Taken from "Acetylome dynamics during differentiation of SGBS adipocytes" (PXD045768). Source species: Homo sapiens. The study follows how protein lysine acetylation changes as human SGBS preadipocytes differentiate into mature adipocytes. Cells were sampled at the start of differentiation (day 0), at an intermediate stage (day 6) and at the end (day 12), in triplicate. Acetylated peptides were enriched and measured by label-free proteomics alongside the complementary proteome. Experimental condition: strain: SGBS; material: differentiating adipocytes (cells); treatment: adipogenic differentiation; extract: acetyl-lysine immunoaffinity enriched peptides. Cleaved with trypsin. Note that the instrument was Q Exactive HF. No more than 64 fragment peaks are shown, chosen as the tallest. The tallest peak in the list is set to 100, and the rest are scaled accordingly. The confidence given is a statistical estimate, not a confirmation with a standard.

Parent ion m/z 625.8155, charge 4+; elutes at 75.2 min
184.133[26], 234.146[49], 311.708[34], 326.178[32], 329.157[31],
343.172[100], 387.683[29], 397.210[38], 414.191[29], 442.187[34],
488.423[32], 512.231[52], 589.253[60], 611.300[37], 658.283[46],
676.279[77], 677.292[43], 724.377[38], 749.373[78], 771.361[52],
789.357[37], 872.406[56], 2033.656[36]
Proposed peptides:
#1 (carb)-FNHFSLTLNTNHGHILVDYSK, probability 85%
Modifications: carbamylation on the N-terminus
Molecular formula: C113H166N32O33
Monoisotopic mass: 2499.2295 Da
Precursor mass error: +1.4 ppm
Explained intensity: 65%
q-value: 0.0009
Fragment ions: 234.146 (y2), 397.210 (y3), 414.191 (a3), 442.187 (b3), 512.231 (y4), 589.253 (b4), 611.300 (y5), 658.283 (b5-18), 676.279 (b5), 724.377 (y6), 749.373 (y13^2), 771.361 (b6-18), 789.357 (b6), 872.406 (b7-18)